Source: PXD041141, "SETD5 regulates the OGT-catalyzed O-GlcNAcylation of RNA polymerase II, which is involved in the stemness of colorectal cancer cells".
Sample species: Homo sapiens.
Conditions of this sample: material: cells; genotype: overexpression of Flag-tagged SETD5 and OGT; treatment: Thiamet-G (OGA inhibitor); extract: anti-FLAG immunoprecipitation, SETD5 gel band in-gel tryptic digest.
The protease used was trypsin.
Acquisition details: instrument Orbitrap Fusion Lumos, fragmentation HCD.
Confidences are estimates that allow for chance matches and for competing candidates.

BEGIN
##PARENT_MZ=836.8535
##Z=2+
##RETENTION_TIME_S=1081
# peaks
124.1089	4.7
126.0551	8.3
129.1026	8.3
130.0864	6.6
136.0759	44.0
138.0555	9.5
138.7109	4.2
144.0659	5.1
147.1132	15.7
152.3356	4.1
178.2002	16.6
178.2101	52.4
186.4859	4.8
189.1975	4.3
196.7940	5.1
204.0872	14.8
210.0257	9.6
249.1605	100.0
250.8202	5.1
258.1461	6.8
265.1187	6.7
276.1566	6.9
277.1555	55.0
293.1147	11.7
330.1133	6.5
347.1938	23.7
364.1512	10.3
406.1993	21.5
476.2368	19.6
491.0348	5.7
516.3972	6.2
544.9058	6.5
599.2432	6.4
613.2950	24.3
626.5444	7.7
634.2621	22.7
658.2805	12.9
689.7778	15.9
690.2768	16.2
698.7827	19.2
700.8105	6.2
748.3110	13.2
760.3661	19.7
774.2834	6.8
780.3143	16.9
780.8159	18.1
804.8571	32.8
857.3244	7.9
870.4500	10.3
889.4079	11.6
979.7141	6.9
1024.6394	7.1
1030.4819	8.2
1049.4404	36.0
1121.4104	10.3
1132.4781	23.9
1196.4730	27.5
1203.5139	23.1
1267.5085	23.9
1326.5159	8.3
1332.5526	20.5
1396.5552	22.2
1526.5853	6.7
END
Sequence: LYEAM[Oxidation]C[Carbamidomethyl]EFHEAEK (confident, 99%)
Chemical formula: C72H105N17O25S2; Precursor error: +0.9 ppm; Explained intensity: 74%; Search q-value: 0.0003; Protein match: RNA polymerase-associated protein CTR9 homolog (CTR9, Q6PD62); Protein positions: 506-518; Order taken from the database: none
Peak annotations: 147.1132 y1, 276.1566 y2, 347.1938 y3, 476.2368 y4, 613.2950 y5, 760.3661 y6, 889.4079 y7, 1049.4404 y8, 1196.4730 y9, 1267.5085 y10, 634.2621 y10^2, 1396.5552 y11, 698.7827 y11^2, 780.3143 y12^2, 277.1555 b2, 406.1993 b3, 599.2432 b9^2, 1326.5159 b10, 1526.5853 b12, 129.1026 y1-H2O, 130.0864 y1-NH3, 258.1461 y2-H2O, 1132.4781 y9-CH4SO, 1203.5139 y10-CH4SO, 1332.5526 y11-CH4SO, 689.7778 y11-H2O^2, 748.3110 y12-CH4SO^2, 690.2768 b11-H2O^2, 249.1605 a2, 804.8571 parent-CH4SO^2, 265.1187 internal YE-CO, 293.1147 internal YE, 364.1512 internal YEA, 136.0759 imm. Y, 780.8159 y12^2 isotope